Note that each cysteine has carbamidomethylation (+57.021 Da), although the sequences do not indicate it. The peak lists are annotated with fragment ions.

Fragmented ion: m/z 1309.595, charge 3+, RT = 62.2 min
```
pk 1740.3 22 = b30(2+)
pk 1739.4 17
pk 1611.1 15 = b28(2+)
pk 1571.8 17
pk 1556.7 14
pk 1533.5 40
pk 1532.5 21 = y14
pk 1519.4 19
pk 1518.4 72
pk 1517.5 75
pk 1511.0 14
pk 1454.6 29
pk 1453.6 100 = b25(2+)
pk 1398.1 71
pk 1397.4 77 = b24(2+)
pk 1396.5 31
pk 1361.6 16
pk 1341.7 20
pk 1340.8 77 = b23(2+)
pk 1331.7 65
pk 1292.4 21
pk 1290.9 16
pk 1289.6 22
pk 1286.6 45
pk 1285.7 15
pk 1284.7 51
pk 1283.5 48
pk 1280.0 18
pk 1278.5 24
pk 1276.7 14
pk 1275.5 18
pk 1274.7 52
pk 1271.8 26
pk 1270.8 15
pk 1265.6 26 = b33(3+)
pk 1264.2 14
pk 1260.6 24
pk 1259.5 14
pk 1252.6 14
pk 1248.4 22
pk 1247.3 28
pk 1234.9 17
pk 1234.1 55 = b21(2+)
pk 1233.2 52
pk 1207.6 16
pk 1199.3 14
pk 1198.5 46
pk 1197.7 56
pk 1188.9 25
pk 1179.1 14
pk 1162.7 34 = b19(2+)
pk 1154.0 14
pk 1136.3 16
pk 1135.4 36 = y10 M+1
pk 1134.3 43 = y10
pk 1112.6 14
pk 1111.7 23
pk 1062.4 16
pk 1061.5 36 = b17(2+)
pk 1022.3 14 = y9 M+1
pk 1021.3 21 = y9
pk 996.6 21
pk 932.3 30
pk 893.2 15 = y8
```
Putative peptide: RAACEQLHQQQQQ[+0.9840]QQEETTAATLLLQGEEEGEED
Probability correct: 0.10
Competing matches: RAACEQLHQQQQ[+0.9840]QQQEETTAATLLLQGEEEGEED (0.10); RAACEQLHQQQQQQQEETTAATLLLQGEEEGEED selected as M+1 (0.10); RAACEQLHQQ[+0.9840]QQQQQEETTAATLLLQGEEEGEED (0.10)
Precursor neutral mass: 3925.763 Da

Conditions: Digestion of the proteins employed trypsin. Fragmentation technique: CID. Low-resolution MS/MS; allow 0.5 m/z on fragment masses.